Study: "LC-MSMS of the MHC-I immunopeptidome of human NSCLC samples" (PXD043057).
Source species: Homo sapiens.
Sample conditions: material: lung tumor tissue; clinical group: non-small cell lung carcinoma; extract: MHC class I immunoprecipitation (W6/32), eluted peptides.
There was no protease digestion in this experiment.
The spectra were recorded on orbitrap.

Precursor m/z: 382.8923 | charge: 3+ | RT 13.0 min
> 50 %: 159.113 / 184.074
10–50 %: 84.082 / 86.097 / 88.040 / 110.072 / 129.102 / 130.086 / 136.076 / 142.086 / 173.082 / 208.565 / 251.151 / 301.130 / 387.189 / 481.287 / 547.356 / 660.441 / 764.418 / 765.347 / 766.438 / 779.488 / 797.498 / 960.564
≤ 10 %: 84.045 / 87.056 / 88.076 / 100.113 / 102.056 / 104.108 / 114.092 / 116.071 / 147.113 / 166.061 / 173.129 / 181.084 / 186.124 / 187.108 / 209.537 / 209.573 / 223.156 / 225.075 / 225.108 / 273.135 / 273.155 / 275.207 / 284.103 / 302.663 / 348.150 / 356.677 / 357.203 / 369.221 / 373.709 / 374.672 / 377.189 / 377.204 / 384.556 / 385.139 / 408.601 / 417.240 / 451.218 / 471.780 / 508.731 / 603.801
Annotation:
y1 +K	147.113
y2 +K	275.207
y5 +SGK	547.356
y6 +I	660.441
y7 +H	797.498
y8 +Y	960.564
b2 +SV	187.108
y1-H2O	129.102
y1-NH3	130.086
y7-H2O	779.488
y8-H2O²⁺	471.780
a2	159.113
internal-SGK	273.155
Imm-K-NH3	84.082
Imm-L/I	86.097
Imm-H	110.072
Imm-Y	136.076
Candidates:
- SVYHISGKKK - almost certain, 99%
Precursor error: -0.5 ppm; Share of listed intensity explained: 42%; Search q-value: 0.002